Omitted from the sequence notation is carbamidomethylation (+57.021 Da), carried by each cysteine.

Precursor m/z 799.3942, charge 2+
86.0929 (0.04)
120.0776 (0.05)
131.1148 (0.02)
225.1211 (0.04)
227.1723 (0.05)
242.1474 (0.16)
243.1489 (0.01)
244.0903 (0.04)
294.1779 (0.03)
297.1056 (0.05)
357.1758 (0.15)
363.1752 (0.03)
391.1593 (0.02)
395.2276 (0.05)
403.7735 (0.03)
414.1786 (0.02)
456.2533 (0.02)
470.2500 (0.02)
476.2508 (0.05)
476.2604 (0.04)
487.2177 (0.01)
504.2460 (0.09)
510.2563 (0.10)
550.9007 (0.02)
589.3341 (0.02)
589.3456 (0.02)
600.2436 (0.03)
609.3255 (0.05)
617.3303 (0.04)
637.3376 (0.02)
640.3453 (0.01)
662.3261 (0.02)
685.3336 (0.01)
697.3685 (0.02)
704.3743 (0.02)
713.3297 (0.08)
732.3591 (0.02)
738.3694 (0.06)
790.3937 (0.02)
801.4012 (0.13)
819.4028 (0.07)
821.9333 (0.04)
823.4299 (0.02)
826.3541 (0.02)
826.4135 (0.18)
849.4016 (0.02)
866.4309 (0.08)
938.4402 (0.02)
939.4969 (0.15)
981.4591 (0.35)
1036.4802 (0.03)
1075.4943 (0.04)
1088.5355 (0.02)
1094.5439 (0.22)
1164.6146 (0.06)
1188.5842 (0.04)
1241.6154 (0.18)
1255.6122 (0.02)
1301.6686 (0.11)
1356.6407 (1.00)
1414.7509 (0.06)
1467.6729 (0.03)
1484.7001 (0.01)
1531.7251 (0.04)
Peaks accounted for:
225.1211: b2-NH3
242.1474: b2
243.1489: b2 iso1
294.1779: y2
357.1758: b3
391.1593: int. QDF
395.2276: y3
476.2508: a4
487.2177: b4-NH3
504.2460: b4
510.2563: y4
589.3341: a5
609.3255: y5
617.3303: b5
732.3591: b6
738.3694: y6
790.3937: precursor-H2O^2+
849.4016: y7-NH3
866.4309: y7
981.4591: y8
1088.5355: b9
1094.5439: y9
1241.6154: y10
1356.6407: y11
1467.6729: y12-NH3
1484.7001: y12
Peptide call: IQDFLDQEVDTFK
Assignment confidence: almost certain
Mods: none; Elemental formula: C72H108N16O25; Theoretical neutral mass: 1596.7672 Da; Intensity explained: 63%; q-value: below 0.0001; Source protein: Thermosome subunit alpha (CPM_1359, A0A1N5VEY8); Species: Cuniculiplasma divulgatum

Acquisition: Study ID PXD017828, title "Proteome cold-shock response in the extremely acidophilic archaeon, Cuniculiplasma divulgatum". This one is from Cuniculiplasma divulgatum. Sample conditions: strain: S5 (JCM 30642T); material: cells; medium: modified DSMZ medium 88. Proteolytic enzyme: trypsin.